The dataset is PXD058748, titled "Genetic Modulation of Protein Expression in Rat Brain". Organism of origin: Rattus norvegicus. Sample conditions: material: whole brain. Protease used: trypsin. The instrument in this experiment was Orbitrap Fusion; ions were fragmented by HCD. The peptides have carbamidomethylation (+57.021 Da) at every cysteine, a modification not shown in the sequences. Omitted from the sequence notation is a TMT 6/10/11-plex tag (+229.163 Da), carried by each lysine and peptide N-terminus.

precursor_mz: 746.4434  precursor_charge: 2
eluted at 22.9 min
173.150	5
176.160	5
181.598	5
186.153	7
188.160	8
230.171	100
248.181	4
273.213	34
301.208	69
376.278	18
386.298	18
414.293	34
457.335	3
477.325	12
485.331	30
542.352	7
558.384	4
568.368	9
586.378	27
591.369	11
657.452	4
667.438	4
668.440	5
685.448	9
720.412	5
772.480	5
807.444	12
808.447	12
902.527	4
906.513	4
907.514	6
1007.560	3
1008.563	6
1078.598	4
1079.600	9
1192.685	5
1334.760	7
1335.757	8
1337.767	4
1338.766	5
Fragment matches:
376.278: y1
477.325: y2
591.369: y3
720.412: y4
807.444: y5
906.513: y6
1007.560: y7
1078.598: y8
301.208: b1
414.293: b2
485.331: b3
586.378: b4
685.448: b5
772.480: b6
568.368: b4-H2O
667.438: b5-H2O
273.213: a1
386.298: a2
457.335: a3
558.384: a4
657.452: a5
230.171: intact tag
808.447: y5 isotope
Matches:
- AIATVSENTK - 99%
Mods: only the fixed ones
Chemical formula: C59[13C]8H116N14[15N]2O21
Calculated monoisotopic mass: 1490.8710 Da
Mass error: +0.8 ppm
Backbone bonds with an ion: 9 of 9
Protein match: Rab GTPase-binding effector protein 1 (Rabep1, O35550)
Protein positions: 90-99
Taxon: Rattus norvegicus